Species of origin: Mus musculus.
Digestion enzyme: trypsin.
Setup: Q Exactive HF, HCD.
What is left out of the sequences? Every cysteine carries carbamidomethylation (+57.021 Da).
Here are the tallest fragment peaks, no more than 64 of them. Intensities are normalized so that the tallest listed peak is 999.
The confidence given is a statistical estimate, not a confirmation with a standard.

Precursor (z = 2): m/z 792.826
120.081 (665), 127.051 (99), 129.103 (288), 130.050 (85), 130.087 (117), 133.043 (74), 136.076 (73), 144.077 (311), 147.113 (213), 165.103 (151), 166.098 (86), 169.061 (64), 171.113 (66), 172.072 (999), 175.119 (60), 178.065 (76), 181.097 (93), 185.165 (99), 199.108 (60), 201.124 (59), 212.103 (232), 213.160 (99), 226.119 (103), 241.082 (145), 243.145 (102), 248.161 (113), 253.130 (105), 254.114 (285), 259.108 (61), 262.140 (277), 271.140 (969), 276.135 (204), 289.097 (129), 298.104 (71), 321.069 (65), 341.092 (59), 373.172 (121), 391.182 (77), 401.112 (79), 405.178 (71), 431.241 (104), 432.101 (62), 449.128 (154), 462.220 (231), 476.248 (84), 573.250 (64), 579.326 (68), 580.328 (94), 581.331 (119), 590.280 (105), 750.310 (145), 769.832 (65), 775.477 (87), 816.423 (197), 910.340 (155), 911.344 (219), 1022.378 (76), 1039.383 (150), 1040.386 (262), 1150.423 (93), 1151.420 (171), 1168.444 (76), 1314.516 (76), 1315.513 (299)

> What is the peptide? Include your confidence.
NGVFQECCQAEDK (confidence 99%)

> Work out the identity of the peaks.
120.08 [F immonium]; 129.10 [y1-18]; 130.09 [y1-17]; 133.04 [C(cam) immonium]; 144.08 [a2]; 147.11 [y1]; 172.07 [b2]; 243.15 [a3]; 253.13 [b3-18]; 254.11 [b3-17]; 262.14 [y2]; 271.14 [b3]; 276.14 [internal FQ]; 289.10 [internal CQ]; 321.07 [internal CC]; 373.17 [y3-18]; 391.18 [y3]; 405.18 [internal FQE]; 449.13 [internal CCQ]; 462.22 [y4]; 573.25 [y5-17]; 590.28 [y5]; 750.31 [y6]; 910.34 [y7]; 1039.38 [y8]; 1150.42 [y9-17]; 1314.52 [y10]

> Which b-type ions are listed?
b2 and b3.

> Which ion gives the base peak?
m/z 172.072 is due to b2, that is, the first 2 residues (NG), charge 1+.

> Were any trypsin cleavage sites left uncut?
Missed sites: 0.

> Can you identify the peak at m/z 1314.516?
That peak, m/z 1314.516, is y10: the last 10 residues (FQECCQAEDK), charge 1+.